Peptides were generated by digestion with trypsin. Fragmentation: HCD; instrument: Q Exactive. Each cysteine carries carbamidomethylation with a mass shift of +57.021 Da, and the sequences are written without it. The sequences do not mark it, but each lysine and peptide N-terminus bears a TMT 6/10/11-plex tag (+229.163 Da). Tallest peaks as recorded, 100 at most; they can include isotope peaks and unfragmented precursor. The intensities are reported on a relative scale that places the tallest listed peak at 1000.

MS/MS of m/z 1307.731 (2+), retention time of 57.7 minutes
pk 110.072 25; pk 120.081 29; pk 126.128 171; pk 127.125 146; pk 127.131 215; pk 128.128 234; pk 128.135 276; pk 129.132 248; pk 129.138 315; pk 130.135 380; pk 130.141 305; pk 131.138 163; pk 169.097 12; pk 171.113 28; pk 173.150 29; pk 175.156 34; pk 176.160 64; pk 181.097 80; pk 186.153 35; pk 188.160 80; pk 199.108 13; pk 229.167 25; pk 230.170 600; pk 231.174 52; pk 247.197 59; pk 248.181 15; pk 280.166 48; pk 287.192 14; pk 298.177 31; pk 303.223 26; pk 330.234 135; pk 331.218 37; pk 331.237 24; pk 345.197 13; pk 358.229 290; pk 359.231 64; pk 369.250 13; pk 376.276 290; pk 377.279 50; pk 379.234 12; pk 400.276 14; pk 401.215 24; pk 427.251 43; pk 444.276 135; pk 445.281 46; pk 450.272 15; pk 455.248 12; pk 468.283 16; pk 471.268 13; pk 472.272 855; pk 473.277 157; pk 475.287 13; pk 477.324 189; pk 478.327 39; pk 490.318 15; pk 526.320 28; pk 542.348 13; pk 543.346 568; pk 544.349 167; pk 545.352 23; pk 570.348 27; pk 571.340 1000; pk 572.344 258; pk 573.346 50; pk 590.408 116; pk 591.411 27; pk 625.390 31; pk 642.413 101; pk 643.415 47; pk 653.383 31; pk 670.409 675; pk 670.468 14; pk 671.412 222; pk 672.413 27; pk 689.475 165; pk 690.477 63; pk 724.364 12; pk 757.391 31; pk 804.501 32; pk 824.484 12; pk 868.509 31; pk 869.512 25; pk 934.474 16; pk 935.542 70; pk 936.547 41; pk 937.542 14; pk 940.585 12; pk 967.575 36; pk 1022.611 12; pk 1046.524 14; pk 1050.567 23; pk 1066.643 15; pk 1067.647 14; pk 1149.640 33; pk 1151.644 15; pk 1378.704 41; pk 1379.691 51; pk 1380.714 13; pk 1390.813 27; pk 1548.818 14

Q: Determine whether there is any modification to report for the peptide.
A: No modification to report.

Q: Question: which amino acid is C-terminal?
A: Residue: lysine (K).

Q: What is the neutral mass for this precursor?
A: The expression (m/z − 1.00728) × 2 evaluates to 2613.447 Da.

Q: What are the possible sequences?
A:
  QNVVPTVVAVGGDVDMDVLTK (prob. 99%)

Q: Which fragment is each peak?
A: [(126.128, "reporter ion"), (127.125, "reporter ion"), (127.131, "reporter ion"), (128.128, "reporter ion"), (128.135, "reporter ion"), (129.132, "reporter ion"), (129.138, "reporter ion"), (130.135, "reporter ion"), (130.141, "reporter ion"), (131.138, "reporter ion"), (171.113, "internal VA"), (181.097, "internal PT-H2O"), (199.108, "internal PT"), (230.170, "tag ion"), (231.174, "tag ion iso1"), (280.166, "internal VPT-H2O"), (298.177, "internal VPT"), (330.234, "a1"), (331.237, "a1 iso1"), (358.229, "b1"), (359.231, "b1 iso1"), (369.250, "internal VVAV"), (376.276, "y1"), (377.279, "y1 iso1"), (444.276, "a2"), (445.281, "a2 iso1"), (455.248, "b2-NH3"), (468.283, "internal PTVVA"), (472.272, "b2"), (473.277, "b2 iso1"), (477.324, "y2"), (478.327, "y2 iso1"), (543.346, "a3"), (544.349, "a3 iso1"), (545.352, "a3 iso2"), (571.340, "b3"), (572.344, "b3 iso1"), (573.346, "b3 iso2"), (590.408, "y3"), (591.411, "y3 iso1"), (642.413, "a4"), (643.415, "a4 iso1"), (653.383, "b4-NH3"), (670.409, "b4"), (671.412, "b4 iso1"), (672.413, "b4 iso2"), (689.475, "y4"), (690.477, "y4 iso1"), (804.501, "y5"), (868.509, "b6"), (869.512, "b6 iso1"), (935.542, "y6"), (936.547, "y6 iso1"), (937.542, "y6 iso2"), (967.575, "b7"), (1050.567, "y7"), (1066.643, "b8"), (1067.647, "b8 iso1"), (1149.640, "y8"), (1378.704, "y11"), (1548.818, "y13")]

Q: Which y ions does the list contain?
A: y1, y2, y3, y4, y5, y6, y7, y8, y11 and y13.

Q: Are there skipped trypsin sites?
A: No, none.

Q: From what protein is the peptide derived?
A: Collagen alpha-2(VI) chain (Col6a2, Q02788), residues 982 to 1002.

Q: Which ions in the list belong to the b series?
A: b1, b2, b3, b4, b6, b7 and b8.